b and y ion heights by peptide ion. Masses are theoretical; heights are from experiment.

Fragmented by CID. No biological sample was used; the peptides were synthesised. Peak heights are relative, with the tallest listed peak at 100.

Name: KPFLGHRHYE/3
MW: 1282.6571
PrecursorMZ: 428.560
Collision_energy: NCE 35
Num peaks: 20
148.060 6 y1+
187.115 1 b3++
226.155 3 b2+
272.168 2 b5++
311.124 4 y2+
371.175 5 y5++
373.223 11 b3+
399.686 6 y6++
448.183 2 y3+
456.228 5 y7++
486.307 3 b4+
487.278 6 b8++
529.762 6 y8++
543.329 1 b5+
568.809 35 b9++
578.288 100 y9++
604.284 1 y4+
798.364 1 y6+
911.448 2 y7+
1058.517 1 y8+

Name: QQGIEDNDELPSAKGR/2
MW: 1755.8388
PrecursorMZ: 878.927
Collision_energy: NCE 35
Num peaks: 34
257.124 1 b2+
314.146 1 b3+
360.235 6 y3+
427.230 2 b4+
429.246 1 y8++
431.272 3 y4+
518.305 5 y5+
543.781 7 y10++
556.273 5 b5+
601.294 7 y11++
615.357 69 y6+
665.815 6 y12++
671.299 8 b6+
722.357 6 y13++
728.441 22 y7+
750.868 12 y14++
763.360 4 b14++
791.871 3 b15++
814.897 14 y15++
857.484 100 y8+
900.369 5 b8+
972.511 13 y9+
1029.412 5 b9+
1086.554 32 y10+
1142.496 11 b10+
1201.581 12 y11+
1239.549 5 b11+
1326.581 1 b12+
1330.623 11 y12+
1397.618 1 b13+
1443.707 1 y13+
1500.729 4 y14+
1525.713 3 b14+
1582.734 4 b15+

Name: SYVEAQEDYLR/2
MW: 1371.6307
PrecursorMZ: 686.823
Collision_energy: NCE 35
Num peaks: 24
251.103 30 b2+
288.203 12 y2+
348.172 1 y5++
350.171 26 b3+
412.201 1 y6++
447.719 1 y7++
451.266 29 y3+
479.214 24 b4+
512.241 3 y8++
550.251 25 b5+
561.775 87 y9++
566.293 33 y4+
643.307 7 y10++
678.309 25 b6+
695.336 51 y5+
807.352 17 b7+
823.394 73 y6+
894.432 90 y7+
922.379 14 b8+
1023.474 100 y8+
1085.442 11 b9+
1122.543 42 y9+
1198.526 13 b10+
1285.606 1 y10+

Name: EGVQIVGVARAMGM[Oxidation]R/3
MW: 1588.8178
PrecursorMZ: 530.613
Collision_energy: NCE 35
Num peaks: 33
175.119 4 y1+
187.071 1 b2+
190.092 1 y3++
255.612 1 y4++
286.140 2 b3+
291.130 1 y5++
322.154 1 y2+
369.181 7 y6++
379.176 5 y3+
404.699 31 y7++
414.198 2 b4+
454.234 13 y8++
505.293 4 b10++
510.216 15 y4+
532.279 4 y10++
540.812 1 b11++
581.253 7 y5+
588.821 100 y11++
606.332 1 b12++
626.351 1 b6+
652.850 19 y12++
683.372 1 b7+
702.384 5 y13++
708.360 1 b14++
730.895 3 y14++
737.355 1 y6+
782.441 1 b8+
808.392 1 y7+
853.478 1 b9+
907.460 1 y8+
964.482 1 y9+
1063.550 1 y10+
1080.616 1 b11+

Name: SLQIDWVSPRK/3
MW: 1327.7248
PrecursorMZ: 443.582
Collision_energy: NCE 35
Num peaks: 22
147.113 1 y1+
200.637 1 y3++
201.123 14 b2+
244.153 1 y4++
293.687 1 y5++
303.214 1 y2+
329.182 3 b3+
386.727 4 y6++
400.267 1 y3+
444.240 1 y7++
487.299 2 y4+
500.782 20 y8++
557.293 10 b5+
564.812 100 y9++
586.367 1 y5+
591.817 1 b10++
621.354 2 y10++
743.372 1 b6+
772.446 1 y6+
842.441 1 b7+
887.473 1 y7+
1000.557 1 y8+

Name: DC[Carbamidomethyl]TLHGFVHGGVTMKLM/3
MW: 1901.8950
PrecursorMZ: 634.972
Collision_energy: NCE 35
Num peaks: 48
196.122 1 y3++
263.142 19 y2+
276.065 5 b2+
312.166 6 y5++
314.131 2 b5++
377.113 11 b3+
390.211 4 y7++
391.237 9 y3+
416.176 4 b7++
465.711 7 b8++
487.252 29 y9++
490.197 8 b4+
522.278 16 y4+
534.240 44 b9++
536.786 19 y10++
591.261 68 b11++
610.320 21 y11++
623.326 47 y5+
627.255 18 b5+
638.831 2 y12++
640.796 8 b12++
684.277 16 b6+
691.320 26 b13++
707.360 55 y13++
722.394 38 y6+
756.840 36 b14++
763.902 30 y14++
779.415 20 y7+
814.426 36 y15++
820.887 100 b15++
831.345 13 b7+
836.437 37 y8+
877.429 73 b16++
894.441 11 y16++
930.414 31 b8+
973.496 8 y9+
1067.473 5 b9+
1072.564 2 y10+
1124.494 1 b10+
1181.516 1 b11+
1219.633 1 y11+
1276.654 1 y12+
1280.584 1 b12+
1381.632 1 b13+
1413.713 1 y13+
1512.672 1 b14+
1526.797 1 y14+
1627.845 1 y15+

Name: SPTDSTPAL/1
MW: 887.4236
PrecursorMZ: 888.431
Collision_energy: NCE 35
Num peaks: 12
286.140 5 b3+
300.192 21 y3+
401.167 46 b4+
401.239 46 y4+
488.199 7 b5+
488.271 7 y5+
589.246 100 b6+
603.298 1 y6+
686.299 10 b7+
704.346 14 y7+
757.336 34 b8+
801.399 2 y8+

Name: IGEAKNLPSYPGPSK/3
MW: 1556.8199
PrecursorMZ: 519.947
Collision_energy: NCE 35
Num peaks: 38
147.113 2 y1+
166.102 1 y3++
171.113 9 b2+
234.145 11 y2+
243.140 12 y5++
250.147 1 b5++
300.155 5 b3+
307.169 1 b6++
324.671 10 y6++
331.198 4 y3+
363.711 8 b7++
368.187 3 y7++
371.193 17 b4+
388.219 10 y4+
412.237 18 b8++
416.714 38 y8++
455.753 15 b9++
473.256 6 y9++
485.272 57 y5+
499.287 30 b5+
530.277 4 y10++
537.285 10 b10++
594.325 9 y11++
613.330 4 b6+
614.322 4 b12++
629.843 9 y12++
648.335 23 y6+
662.848 15 b13++
694.364 100 y13++
706.364 17 b14++
722.875 77 y14++
726.414 19 b7+
735.367 15 y7+
823.467 3 b8+
832.420 13 y8+
910.499 9 b9+
1073.563 4 b10+
1187.642 1 y11+

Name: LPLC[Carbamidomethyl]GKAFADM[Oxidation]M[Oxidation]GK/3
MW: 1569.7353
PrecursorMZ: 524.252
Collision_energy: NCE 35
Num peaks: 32
204.134 1 y2+
211.144 13 b2+
307.120 1 y5++
324.228 5 b3+
335.191 1 b6++
351.170 1 y3+
370.710 2 b7++
416.172 5 y7++
444.244 7 b8++
451.691 5 y8++
484.259 4 b4+
498.205 13 y4+
515.738 12 y9++
537.276 12 b10++
541.280 2 b5+
544.249 17 y10++
613.232 14 y5+
624.265 52 y11++
669.375 10 b6+
680.807 100 y12++
684.269 17 y6+
684.311 17 b12++
712.822 4 b13++
729.333 99 y13++
740.412 3 b7+
831.338 6 y7+
887.481 2 b8+
902.375 4 y8+
958.518 1 b9+
1073.545 1 b10+
1087.491 1 y10+
1247.522 1 y11+

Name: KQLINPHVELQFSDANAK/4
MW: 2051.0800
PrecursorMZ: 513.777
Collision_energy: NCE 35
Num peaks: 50
147.113 1 y1+
202.119 1 y4++
218.150 2 y2+
242.168 5 b4++
257.161 1 b2+
259.632 1 y5++
299.190 1 b5++
303.148 21 y6++
332.193 5 y3+
370.245 1 b3+
376.682 39 y7++
391.564 3 b10+++
403.230 17 y4+
416.245 5 b7++
434.251 94 b11+++
453.561 3 y12+++
483.273 34 b12+++
483.329 34 b4+
485.912 5 y13+++
497.254 22 y9++
518.257 3 y5+
530.301 26 b9++
550.626 5 b14+++
561.621 2 y15+++
574.305 3 b15+++
586.843 89 b10++
597.372 8 b5+
599.316 2 y16+++
605.289 57 y6+
612.320 2 b16+++
635.999 8 b17+++
650.872 100 b11++
679.839 2 y12++
694.425 2 b6+
724.406 70 b12++
728.365 2 y13++
752.357 64 y7+
767.922 2 b13++
825.436 1 b14++
831.484 1 b7+
841.928 1 y15++
860.954 1 b15++
880.416 1 y8+
898.471 1 y16++
917.976 1 b16++
930.552 1 b8+
953.495 1 b17++
993.500 1 y9+
1059.595 1 b9+
1172.679 1 b10+

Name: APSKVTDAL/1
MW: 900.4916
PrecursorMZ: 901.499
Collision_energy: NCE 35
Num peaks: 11
256.129 1 b3+
384.224 9 b4+
419.214 1 y4+
483.293 24 b5+
518.282 1 y5+
584.340 15 b6+
646.377 13 y6+
699.367 67 b7+
733.409 12 y7+
770.404 100 b8+
830.462 4 y8+